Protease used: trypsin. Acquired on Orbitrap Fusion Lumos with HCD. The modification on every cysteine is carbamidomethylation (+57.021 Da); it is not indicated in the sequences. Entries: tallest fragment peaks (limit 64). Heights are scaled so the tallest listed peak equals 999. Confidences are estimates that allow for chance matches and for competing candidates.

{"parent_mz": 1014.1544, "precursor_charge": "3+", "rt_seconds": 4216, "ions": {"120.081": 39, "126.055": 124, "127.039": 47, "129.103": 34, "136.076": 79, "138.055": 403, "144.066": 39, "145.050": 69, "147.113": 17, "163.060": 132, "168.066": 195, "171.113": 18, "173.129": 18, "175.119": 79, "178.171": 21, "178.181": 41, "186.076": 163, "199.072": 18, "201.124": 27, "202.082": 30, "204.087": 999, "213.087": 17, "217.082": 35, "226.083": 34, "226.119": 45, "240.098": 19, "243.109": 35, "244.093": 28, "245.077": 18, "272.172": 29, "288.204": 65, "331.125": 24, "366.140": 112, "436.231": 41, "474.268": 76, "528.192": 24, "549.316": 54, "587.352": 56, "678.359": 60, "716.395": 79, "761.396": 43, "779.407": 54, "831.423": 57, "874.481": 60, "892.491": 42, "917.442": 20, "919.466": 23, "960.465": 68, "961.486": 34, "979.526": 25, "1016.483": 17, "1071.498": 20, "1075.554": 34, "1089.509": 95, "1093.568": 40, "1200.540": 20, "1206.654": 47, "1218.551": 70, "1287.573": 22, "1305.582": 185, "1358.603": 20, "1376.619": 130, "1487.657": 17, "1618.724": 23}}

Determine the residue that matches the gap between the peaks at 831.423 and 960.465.
It works out to 129.042, which fits glutamate (E) (residue mass 129.043).

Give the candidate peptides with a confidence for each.
1. AVQHLQ(+0.98)TISNLSENQASEEEDELGELR (0.99)

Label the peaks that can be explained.
b2 (171.11), y1 (175.12), y2 (288.20), int. SEN (331.13), b4 (436.23), y4 (474.27), b5 (549.32), y5 (587.35), b6 (678.36), y6 (716.40), b7-H2O (761.40), b7 (779.41), y7 (831.42), b8-H2O (874.48), b8 (892.49), y8 (960.47), b9 (979.53), y9-H2O (1071.50), b10-H2O (1075.55), y9 (1089.51), b10 (1093.57), y10-H2O (1200.54), b11 (1206.65), y10 (1218.55), y11-H2O (1287.57), y11 (1305.58), y12-H2O (1358.60), y12 (1376.62), y13-NH3 (1487.66), y14 (1618.72)